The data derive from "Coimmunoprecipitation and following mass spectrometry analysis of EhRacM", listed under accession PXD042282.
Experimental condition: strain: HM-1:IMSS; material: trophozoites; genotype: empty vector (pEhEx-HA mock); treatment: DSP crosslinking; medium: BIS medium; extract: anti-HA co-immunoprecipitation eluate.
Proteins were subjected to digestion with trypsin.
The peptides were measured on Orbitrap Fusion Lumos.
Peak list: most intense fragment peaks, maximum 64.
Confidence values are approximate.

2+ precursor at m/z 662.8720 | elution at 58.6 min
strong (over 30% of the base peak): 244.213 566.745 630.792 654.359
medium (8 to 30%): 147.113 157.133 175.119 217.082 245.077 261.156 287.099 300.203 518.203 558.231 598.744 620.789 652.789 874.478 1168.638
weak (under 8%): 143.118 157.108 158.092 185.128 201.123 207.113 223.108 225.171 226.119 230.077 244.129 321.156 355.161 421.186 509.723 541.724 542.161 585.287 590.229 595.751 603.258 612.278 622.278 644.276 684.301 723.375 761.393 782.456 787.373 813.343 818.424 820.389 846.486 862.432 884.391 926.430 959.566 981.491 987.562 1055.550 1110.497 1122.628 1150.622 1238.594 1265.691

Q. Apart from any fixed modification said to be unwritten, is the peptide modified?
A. No.

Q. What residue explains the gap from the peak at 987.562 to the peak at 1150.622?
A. The interval measures 163.060 and matches tyrosine (Y), residue mass 163.063.

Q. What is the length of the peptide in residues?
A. 11 residues long.

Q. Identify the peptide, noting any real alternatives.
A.
1. RLGSEAFIIYR (firm)

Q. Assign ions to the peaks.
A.
  175.119 y1
  782.456 y6
  1055.550 y9
  1168.638 y10
  761.393 b7
  874.478 b8
  987.562 b9
  1150.622 b10
  157.108 y1-H2O
  158.092 y1-NH3
  321.156 y2-NH3
  846.486 a8
  959.566 a9
  1122.628 a10
  654.359 parent-NH3^2

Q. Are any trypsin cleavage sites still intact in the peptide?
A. 1 in total, after R1.